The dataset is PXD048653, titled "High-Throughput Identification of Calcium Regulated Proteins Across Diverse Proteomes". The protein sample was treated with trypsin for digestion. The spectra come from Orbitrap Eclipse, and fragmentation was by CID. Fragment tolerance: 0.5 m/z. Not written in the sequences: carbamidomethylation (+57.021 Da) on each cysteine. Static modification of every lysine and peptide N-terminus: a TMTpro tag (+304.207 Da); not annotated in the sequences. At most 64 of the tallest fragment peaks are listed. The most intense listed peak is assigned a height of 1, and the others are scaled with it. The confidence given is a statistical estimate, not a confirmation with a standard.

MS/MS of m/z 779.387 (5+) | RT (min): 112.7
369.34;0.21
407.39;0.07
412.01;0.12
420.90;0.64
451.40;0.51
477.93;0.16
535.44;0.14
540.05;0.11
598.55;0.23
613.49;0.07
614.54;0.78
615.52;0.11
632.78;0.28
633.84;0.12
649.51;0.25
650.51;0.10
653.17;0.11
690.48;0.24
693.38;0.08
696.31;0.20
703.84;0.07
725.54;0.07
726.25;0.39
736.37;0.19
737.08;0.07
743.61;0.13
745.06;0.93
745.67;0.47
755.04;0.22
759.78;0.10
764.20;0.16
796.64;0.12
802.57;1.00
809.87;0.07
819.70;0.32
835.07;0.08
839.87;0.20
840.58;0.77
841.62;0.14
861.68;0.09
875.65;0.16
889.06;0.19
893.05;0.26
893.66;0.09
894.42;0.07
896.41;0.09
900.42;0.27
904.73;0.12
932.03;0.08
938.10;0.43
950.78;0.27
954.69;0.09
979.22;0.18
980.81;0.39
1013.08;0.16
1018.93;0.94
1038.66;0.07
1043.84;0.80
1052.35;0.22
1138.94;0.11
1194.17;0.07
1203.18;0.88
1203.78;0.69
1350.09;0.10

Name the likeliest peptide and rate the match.
KPEDWDEEM(ox)DGEW(kyn)EPPVIQNPEYK
Probability: 0.85

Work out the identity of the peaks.
y1 +K at 451.40; y2 +Y at 614.54; y3 +E at 743.61; y4 +P at 840.58; y4^2+ at 420.90; y5 +N at 954.69; y5^2+ at 477.93; y7^2+ +IQ at 598.55; y10^2+ +PPV at 745.06; y11^2+ +E at 809.87; y12^2+ +W(kyn) at 904.73; b1^2+ +K at 369.34; b4^2+ +PED at 540.05; b6^2+ +WD at 690.48; b7^2+ +E at 755.04; b8^2+ +E at 819.70; b9^2+ +M(ox) at 893.05; b10^2+ +D at 950.78; b11^2+ +G at 979.22; b12^2+ +E at 1043.84; b13^2+ +W(kyn) at 1138.94; b14^2+ +E at 1203.18; b17^2+ +PPV at 1350.09; y3-H2O at 725.54; b14-H2O^2+ at 1194.17; y2 13C at 615.52; y4 13C at 841.62

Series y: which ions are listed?
y1, y2, y3, y4, y5, y7, y10, y11 and y12.

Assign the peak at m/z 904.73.
The ion y12^2+ gives the peak at m/z 904.73; it corresponds to the last 12 residues (WEPPVIQNPEYK), charge 2+.

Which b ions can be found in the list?
b1, b4, b6, b7, b8, b9, b10, b11, b12, b13, b14 and b17.

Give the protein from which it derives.
Calreticulin (CALR, P27797), residues 249 to 272.